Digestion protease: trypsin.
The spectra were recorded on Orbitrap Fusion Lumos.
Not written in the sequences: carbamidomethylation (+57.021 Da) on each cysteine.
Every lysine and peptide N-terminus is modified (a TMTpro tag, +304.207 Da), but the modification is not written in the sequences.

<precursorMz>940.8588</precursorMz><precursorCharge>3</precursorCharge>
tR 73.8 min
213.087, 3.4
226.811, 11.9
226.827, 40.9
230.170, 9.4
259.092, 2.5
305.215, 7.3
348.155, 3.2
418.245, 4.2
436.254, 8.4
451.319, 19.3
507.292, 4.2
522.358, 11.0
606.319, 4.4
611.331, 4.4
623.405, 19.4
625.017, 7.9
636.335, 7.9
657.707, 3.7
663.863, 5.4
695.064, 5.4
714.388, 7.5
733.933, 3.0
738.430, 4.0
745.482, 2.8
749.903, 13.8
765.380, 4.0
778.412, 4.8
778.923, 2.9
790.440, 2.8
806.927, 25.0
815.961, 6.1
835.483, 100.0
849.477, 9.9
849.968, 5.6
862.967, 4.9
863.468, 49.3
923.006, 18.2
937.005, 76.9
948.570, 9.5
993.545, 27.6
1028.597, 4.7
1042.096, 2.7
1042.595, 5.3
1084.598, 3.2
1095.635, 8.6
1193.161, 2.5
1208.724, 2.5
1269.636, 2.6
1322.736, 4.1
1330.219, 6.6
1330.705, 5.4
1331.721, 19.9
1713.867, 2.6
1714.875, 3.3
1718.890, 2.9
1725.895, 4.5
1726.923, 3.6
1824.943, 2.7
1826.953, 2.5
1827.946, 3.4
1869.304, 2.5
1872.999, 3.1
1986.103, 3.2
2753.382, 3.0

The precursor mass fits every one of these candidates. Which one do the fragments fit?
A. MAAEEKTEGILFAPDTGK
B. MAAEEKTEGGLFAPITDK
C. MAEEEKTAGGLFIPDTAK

Result: C, MAEEEKTAGGLFIPDTAK. Number of matched b and y ions: 6 for A, 13 for B and 25 for C.

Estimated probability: 99%
Ion assignments: int PD = 213.087 | int EE = 259.092 | tag ion = 305.215 | y_5^2 = 418.245 | b_1 = 436.254 | y_1 = 451.319 | b_2 = 507.292 | y_2 = 522.358 | y_3 = 623.405 | b_3 = 636.335 | b_6^2 = 663.863 | b_7^2 = 714.388 | y_4 = 738.430 | b_8^2 = 749.903 | b_4 = 765.380 | b_9^2 = 778.412 | b_10^2 = 806.927 | y_5 = 835.483 | b_11^2 = 863.468 | b_12^2 = 937.005 | y_6 = 948.570 | b_13^2 = 993.545 | y_14^2 = 1028.597 | y_15-17^2 = 1084.598 | y_7 = 1095.635 | y_17^2 = 1193.161 | y_8 = 1208.724 | b_12 = 1872.999 | b_13 = 1986.103